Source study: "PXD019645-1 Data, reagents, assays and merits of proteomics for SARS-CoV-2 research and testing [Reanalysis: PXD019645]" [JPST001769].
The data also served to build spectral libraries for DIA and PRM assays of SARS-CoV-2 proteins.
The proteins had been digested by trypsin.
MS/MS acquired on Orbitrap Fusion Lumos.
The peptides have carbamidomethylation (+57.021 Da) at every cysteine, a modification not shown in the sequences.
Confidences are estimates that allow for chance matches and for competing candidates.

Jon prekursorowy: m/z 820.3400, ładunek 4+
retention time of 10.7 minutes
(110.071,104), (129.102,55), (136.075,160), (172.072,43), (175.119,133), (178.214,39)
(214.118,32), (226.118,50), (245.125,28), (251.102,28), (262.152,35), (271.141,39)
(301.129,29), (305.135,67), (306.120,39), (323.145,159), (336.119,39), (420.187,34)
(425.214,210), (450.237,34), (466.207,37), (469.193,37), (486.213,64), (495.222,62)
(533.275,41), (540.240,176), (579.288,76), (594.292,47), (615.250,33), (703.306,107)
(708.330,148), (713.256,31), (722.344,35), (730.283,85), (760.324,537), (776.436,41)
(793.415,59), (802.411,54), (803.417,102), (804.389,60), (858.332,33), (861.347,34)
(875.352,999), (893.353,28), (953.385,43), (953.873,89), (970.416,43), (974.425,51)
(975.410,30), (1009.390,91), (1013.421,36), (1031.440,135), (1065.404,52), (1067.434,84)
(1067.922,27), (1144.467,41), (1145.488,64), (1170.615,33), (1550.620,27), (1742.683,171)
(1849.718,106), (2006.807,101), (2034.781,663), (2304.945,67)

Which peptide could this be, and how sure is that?
* ANHYEDYGDYWRGDYEVNGVDGYDYSR | 0.99

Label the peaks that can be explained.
[(175.119, "y1+ +R"), (262.152, "y2+ +S"), (425.214, "y3+ +Y"), (540.240, "y4+ +D"), (703.306, "y5+ +Y"), (760.324, "y6+ +G"), (875.352, "y7+ +D"), (974.425, "y8+ +V"), (1031.440, "y9+ +G"), (1145.488, "y10+ +N"), (323.145, "b3+ +ANH"), (486.213, "b4+ +Y"), (615.250, "b5+ +E"), (730.283, "b6+ +D"), (893.353, "b7+ +Y"), (1065.404, "b9+ +GD"), (1742.683, "b14+"), (953.385, "b15++ +Y"), (2034.781, "b16+ +E"), (1067.434, "b17++ +V"), (2304.945, "b19+ +NG"), (245.125, "y2-NH3+"), (858.332, "y7-NH3+"), (1013.421, "y9-H2O+"), (305.135, "b3-H2O+"), (306.120, "b3-NH3+"), (713.256, "b6-NH3+"), (1009.390, "b16-NH3++"), (1144.467, "b19-NH3++"), (2006.807, "a16+"), (172.072, "NG internal"), (214.118, "VN internal"), (251.102, "YS internal"), (271.141, "VNG internal"), (301.129, "HY internal"), (336.119, "DYG internal"), (110.071, "immonium H"), (136.075, "immonium Y")]